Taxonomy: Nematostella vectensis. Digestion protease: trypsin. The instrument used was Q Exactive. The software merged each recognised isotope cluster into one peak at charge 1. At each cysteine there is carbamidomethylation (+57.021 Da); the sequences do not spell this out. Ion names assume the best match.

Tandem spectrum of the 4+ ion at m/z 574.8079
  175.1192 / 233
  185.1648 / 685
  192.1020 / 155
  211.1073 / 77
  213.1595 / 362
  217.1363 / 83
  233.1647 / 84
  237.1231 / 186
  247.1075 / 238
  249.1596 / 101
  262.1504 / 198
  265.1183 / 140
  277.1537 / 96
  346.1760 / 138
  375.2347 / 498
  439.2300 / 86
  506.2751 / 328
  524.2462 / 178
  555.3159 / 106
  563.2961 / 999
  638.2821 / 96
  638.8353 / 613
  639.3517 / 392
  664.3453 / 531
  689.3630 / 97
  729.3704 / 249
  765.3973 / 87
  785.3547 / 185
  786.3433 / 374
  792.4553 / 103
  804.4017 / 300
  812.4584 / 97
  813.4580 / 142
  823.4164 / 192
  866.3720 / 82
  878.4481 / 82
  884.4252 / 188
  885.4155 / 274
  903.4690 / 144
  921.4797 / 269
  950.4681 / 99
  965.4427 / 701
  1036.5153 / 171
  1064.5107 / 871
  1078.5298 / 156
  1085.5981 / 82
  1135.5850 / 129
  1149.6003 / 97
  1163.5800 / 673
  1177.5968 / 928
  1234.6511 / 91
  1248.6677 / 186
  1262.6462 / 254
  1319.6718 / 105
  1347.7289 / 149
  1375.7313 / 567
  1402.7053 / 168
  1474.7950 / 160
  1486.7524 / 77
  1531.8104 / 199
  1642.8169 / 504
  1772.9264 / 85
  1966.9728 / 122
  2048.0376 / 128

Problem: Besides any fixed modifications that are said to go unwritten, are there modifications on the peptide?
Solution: No, nothing to report.

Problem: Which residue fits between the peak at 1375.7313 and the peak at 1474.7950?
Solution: gap=99.0637; residue=valine (V); residue mass=99.0684

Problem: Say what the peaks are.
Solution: 175.1192 y1, 185.1648 a2, 213.1595 b2, 262.1504 y2, 375.2347 y3, 506.2751 y4, 563.2961 y5, 638.8353 b11^2, 664.3453 y6, 765.3973 y7, 804.4017 y8-18, 903.4690 y9-18, 921.4797 y9, 1149.6003 a10, 1177.5968 b10, 1234.6511 y12, 1347.7289 a12, 1375.7313 b12, 1474.7950 b13, 1531.8104 b14, 1642.8169 y15, 1772.9264 b17-18, 1966.9728 y18-18

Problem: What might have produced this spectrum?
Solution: VLVDNLHDRDVVVGTTGMLSR (prob. 99%)

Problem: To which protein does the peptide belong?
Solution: 2-hydroxyacyl-CoA lyase 2 (NEMVEDRAFT_v1g168076, A7S9N4), residues 263 to 283.

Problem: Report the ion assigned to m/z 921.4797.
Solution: The signal at m/z 921.4797 is annotated y9: the last 9 residues (VGTTGMLSR), charge 1+.

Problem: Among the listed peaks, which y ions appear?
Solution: y1, y2, y3, y4, y5, y6, y7, y9, y12 and y15.

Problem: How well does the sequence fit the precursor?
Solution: With a calculated m/z of 574.8074, the error comes to +0.9 ppm.